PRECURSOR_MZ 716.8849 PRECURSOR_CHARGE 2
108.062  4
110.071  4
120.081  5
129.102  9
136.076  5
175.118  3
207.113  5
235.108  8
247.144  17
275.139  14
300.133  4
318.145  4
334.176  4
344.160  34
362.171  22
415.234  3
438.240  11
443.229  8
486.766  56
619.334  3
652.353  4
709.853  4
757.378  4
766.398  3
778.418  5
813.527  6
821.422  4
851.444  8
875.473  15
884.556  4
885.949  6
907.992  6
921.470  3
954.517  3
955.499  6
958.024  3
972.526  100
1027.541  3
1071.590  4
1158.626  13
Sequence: (+26.02)-TFSVPPGFQSALR
Certainty: 80%
Annotation:
imm. F: 120.081
y1: 175.118
int FS-CO: 207.113
int FS: 235.108
a2: 247.144
b2: 275.139
a3: 334.176
b3-H2O: 344.160
b3: 362.171
y8²⁺: 438.240
b4-H2O: 443.229
y9²⁺: 486.766
y7: 778.418
y8: 875.473
y9-H2O: 954.517
y9-NH3: 955.499
y9: 972.526
y10: 1071.590
y11: 1158.626

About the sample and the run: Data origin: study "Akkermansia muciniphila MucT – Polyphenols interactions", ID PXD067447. Species of origin: Akkermansia muciniphila ATCC BAA-835. The sample: strain: MucT (ATCC BAA-835); material: cells; medium: basal medium; treatment: vehicle control; time: 21 h. The proteins were cleaved with trypsin. Fragmentation: HCD; instrument: Orbitrap Exploris 480.